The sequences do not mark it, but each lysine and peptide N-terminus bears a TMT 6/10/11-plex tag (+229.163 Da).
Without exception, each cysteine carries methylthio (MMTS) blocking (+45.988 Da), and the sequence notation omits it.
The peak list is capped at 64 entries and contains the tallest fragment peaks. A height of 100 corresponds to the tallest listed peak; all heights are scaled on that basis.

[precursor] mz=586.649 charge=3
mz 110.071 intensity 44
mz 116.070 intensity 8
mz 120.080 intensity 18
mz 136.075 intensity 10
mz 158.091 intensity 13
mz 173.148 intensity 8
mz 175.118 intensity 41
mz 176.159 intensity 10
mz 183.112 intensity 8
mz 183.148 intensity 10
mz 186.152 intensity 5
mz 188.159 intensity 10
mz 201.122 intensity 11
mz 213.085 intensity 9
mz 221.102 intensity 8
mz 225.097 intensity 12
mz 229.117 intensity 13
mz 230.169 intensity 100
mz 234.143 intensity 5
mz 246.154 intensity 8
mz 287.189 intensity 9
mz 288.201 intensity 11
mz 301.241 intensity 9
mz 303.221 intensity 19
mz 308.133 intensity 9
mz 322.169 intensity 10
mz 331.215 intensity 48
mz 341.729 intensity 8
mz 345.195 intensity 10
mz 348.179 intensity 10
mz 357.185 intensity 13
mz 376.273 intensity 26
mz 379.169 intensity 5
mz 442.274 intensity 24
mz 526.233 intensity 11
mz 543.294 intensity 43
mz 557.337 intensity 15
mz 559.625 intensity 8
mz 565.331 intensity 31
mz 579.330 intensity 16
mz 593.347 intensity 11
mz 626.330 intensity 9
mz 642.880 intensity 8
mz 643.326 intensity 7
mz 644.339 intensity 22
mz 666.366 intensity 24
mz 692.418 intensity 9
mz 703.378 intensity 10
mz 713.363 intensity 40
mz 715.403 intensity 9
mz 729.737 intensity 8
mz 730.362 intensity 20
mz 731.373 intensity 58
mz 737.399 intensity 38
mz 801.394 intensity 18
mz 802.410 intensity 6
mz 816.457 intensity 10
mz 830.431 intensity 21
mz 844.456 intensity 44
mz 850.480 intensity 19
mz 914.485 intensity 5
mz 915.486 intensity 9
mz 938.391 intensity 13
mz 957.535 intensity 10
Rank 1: TPDTSLLASHM(+15.99)LAR (almost certain)
Mods: oxidation on M11; Molecular formula: C72[13C]4H129N20[15N]O24S; Explained intensity: 66%; Backbone bonds with an ion: 10 of 13; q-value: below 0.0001; Observed mass: 1756.925 Da; Order not shown by the fragments: P2-D3, H10-L12
Fragment matches:
- 110.071: imm H
- 158.091: y1-17
- 175.118: y1
- 183.112: internal SL-18
- 201.122: internal SL
- 213.085: internal PD
- 225.097: internal SH
- 230.169: whole tag
- 246.154: y2
- 303.221: a1
- 322.169: y5^2
- 331.215: b1
- 442.274: y4-64
- 543.294: b3
- 579.330: y5-64
- 626.330: b4-18
- 643.326: y5
- 644.339: b4
- 666.366: y6-64
- 703.378: a5
- 713.363: b5-18
- 730.362: y6
- 731.373: b5
- 737.399: y7-64
- 801.394: y7
- 816.457: a6
- 844.456: b6
- 850.480: y8-64
- 914.485: y8
- 957.535: b7

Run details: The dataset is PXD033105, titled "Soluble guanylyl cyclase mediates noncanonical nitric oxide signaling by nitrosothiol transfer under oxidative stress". Species listed for the study: Mus musculus and Rattus norvegicus. Digest: trypsin. Acquisition instrument: Q Exactive HF.